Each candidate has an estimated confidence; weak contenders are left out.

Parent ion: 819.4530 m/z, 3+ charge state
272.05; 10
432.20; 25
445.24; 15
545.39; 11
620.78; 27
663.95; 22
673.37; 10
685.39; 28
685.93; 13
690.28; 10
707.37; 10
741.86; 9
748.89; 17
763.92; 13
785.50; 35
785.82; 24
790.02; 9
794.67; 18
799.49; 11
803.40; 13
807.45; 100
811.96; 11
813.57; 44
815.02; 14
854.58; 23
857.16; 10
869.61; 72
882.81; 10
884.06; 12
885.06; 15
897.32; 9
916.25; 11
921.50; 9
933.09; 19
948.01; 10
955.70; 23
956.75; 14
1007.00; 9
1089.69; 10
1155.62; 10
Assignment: VTEDPLSTVALGSGKALDSIEILK [60%]
Precursor neutral mass: 2455.337 Da
Interpreted peaks:
445.24 → b4
685.39 → y6-NH3
763.92 → b16^2
799.49 → y7-H2O
807.45 → y16^2
813.57 → parent-H2O^3
921.50 → b19^2
1007.00 → y20^2
1155.62 → b23^2

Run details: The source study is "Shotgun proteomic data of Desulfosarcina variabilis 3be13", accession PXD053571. The sample comes from Desulfosarcina variabilis str. Montpellier. Recorded for this sample: strain: 3be13; material: cell pellet. For digestion, trypsin was used. Instrument used: Bruker Daltonics amaZon series. The fragment scans are low resolution (about ±0.5 m/z).